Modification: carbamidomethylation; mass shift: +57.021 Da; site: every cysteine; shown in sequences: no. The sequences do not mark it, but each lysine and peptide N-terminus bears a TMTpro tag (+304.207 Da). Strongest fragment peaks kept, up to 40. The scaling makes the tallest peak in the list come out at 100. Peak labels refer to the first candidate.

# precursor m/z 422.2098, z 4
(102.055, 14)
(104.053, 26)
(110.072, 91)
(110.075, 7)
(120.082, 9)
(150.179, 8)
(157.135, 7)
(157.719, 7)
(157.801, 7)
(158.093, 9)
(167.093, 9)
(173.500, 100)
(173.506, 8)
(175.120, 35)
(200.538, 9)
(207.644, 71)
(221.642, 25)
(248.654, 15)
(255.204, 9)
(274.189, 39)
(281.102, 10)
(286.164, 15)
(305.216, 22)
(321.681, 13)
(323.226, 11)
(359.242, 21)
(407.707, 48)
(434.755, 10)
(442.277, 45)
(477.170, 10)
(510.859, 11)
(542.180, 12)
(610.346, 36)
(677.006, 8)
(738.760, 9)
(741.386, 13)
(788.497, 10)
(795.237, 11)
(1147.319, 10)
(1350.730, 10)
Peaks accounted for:
ion	m/z
y1	175.120
y3	359.242
y4^2+	248.654
y6	610.346
y7	741.386
b1	442.277
b1^2+	221.642
b2^2+	286.164
b3^2+	321.681
b5^2+	407.707
y1-NH3	158.093
E immonium	102.055
M immonium	104.053
H immonium	110.072
intact tag	305.216
Suggested sequence: HEAGDMMGGHAIR (prob. 0.99)
Modifications: only the fixed ones
Precursor mass error: +0.2 ppm
Matched intensity: 51%
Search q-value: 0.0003
Protein: Cathepsin B (Ctsb, P10605)
Species: Mus musculus
Neutral mass: 1684.810 Da
Residues the ladder does not order: G4-D5, A11-I12

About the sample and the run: The biological source of the sample is Mus musculus. Proteins were proteolysed with trypsin. Instrument: Orbitrap Fusion, HCD.